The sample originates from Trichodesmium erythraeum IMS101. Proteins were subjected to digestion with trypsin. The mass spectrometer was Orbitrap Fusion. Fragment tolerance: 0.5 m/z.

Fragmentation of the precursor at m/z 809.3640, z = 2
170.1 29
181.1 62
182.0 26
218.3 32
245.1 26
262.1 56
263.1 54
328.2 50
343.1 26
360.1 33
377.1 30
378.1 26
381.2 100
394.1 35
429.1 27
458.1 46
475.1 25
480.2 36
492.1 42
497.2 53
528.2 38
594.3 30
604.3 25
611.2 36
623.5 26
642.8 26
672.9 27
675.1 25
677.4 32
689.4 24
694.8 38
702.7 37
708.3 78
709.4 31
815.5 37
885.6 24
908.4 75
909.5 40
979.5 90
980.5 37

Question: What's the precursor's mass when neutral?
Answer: Neutral mass = 2 × (m/z − 1.00728) = 1616.713 Da.

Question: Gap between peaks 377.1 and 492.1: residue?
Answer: Observed difference: 115.0. Matching residue: aspartate (D). Residue mass: 115.0.

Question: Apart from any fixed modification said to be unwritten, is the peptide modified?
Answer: Yes, it carries oxidation on M2.

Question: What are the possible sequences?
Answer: NM(ox)DDFATVNNVYAK
How sure: near certain, 99%

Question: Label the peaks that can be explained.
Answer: 381.2 y3 | 979.5 y9 | 708.3 y6 | 908.4 y8 | 262.1 b2 | 492.1 b4 | 909.5 y8 13C | 980.5 y9 13C | 611.2 a5 | 480.2 y4 | 360.1 b3-NH3 | 218.3 y2 | 709.4 y6 13C | 377.1 b3 | 594.3 y5 | 245.1 b2-NH3 | 475.1 b4-NH3

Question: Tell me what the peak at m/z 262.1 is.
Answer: The ion b2 accounts for m/z 262.1: the first 2 residues (NM), charge 1+.